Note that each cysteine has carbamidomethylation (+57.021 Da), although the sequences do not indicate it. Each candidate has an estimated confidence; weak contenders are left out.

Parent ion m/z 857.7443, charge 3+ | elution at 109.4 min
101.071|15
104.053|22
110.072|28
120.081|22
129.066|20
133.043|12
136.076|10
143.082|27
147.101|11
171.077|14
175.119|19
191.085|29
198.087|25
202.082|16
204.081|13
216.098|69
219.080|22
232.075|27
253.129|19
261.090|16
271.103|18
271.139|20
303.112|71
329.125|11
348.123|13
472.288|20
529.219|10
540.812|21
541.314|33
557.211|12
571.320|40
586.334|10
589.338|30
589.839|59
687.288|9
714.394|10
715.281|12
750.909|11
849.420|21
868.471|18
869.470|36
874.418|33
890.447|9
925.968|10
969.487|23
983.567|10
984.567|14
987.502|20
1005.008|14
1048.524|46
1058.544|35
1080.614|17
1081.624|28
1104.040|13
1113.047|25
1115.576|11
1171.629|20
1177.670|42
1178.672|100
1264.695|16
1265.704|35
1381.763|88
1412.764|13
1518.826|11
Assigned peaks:
175.119 y1+
472.288 y4+
586.334 y5+
714.394 y6+
874.418 y7+
987.502 y8+
1058.544 y9+
1171.629 y10+
1381.763 y12+
1518.826 y13+
890.447 y15++
925.968 y16++
969.487 y17++
1005.008 y18++
1048.524 y19++
1113.047 y20++
129.066 b2+
216.098 b3+
750.909 y13-H2O++
1104.040 y20-H2O++
198.087 b3-H2O+
329.125 b4-H2O+
101.071 a2+
348.123 internal SME
104.053 imm M
110.072 imm H
133.043 imm C(cam)
Best hit: GASMESASATCHPLLAICQNPLSR - 0.99
Share of listed intensity explained: 41%
Backbone bonds with an ion: 18 of 23
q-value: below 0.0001
Precursor neutral mass: 2570.211 Da

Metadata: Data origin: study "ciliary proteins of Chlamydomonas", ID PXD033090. Species sampled: Chlamydomonas reinhardtii. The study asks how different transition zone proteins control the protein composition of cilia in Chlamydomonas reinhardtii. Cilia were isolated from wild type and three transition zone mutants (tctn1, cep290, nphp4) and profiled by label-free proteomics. Conditions of this sample: strain: 21gr (CC-1690, mt+); genotype: wild type; material: cilia. Protein digestion was performed with trypsin. Instrument: Q Exactive HF; fragmentation: HCD.